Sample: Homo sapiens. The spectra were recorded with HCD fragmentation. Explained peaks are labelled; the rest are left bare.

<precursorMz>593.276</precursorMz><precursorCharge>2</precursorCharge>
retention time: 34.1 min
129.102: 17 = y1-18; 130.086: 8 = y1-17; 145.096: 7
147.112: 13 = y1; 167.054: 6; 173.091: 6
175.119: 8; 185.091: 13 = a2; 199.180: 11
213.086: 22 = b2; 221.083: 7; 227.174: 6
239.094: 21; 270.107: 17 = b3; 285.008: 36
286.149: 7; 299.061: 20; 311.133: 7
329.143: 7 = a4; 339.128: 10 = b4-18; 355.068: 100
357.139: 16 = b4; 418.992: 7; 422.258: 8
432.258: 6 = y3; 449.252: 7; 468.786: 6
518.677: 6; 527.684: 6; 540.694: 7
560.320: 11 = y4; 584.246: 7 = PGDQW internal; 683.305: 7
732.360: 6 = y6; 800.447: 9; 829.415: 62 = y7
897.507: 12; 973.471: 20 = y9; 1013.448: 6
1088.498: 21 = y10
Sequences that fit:
* PDGSPGDQWVK | 0.99
Modifications: none; Matched intensity: 44%; Bonds covered: 8 of 10; Protein match: m7GpppN-mRNA hydrolase (DCP2, Q8IU60); Location: 281-291; Protein's organism: Homo sapiens; Measured neutral mass: 1184.537 Da